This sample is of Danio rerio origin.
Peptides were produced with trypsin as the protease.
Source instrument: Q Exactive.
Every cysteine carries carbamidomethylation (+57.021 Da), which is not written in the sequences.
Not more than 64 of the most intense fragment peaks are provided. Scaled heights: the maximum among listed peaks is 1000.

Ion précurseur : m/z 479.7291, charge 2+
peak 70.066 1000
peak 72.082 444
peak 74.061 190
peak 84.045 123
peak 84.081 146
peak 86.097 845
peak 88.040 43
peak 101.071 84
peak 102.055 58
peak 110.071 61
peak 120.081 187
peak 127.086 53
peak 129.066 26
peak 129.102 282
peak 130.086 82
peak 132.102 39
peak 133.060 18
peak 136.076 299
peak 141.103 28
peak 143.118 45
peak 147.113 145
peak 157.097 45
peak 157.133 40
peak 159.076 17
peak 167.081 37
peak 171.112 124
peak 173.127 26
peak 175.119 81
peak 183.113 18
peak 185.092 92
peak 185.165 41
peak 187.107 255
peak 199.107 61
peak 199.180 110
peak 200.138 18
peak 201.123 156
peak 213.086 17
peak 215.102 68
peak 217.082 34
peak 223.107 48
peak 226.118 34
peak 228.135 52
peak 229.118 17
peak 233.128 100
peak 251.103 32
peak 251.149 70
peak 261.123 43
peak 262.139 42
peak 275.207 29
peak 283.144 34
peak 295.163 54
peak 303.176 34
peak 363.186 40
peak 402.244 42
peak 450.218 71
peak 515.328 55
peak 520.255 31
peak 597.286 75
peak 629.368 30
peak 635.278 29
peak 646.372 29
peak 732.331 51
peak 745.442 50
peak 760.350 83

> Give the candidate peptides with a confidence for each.
- TPYFSTDK | almost certain, 99%

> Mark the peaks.
70.07,immonium P
74.06,a(1)
84.08,immonium K-NH3
88.04,immonium D
120.08,immonium F
129.10,y(1)-H2O
130.09,y(1)-NH3
136.08,immonium Y
147.11,y(1)
171.11,a(2)
199.11,b(2)
262.14,y(2)
363.19,y(3)
450.22,y(4)
597.29,y(5)
760.35,y(6)

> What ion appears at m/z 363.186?
At m/z 363.186: y(3), corresponding to the last 3 residues (TDK), charge 1+.

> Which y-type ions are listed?
y1, y2, y3, y4, y5 and y6.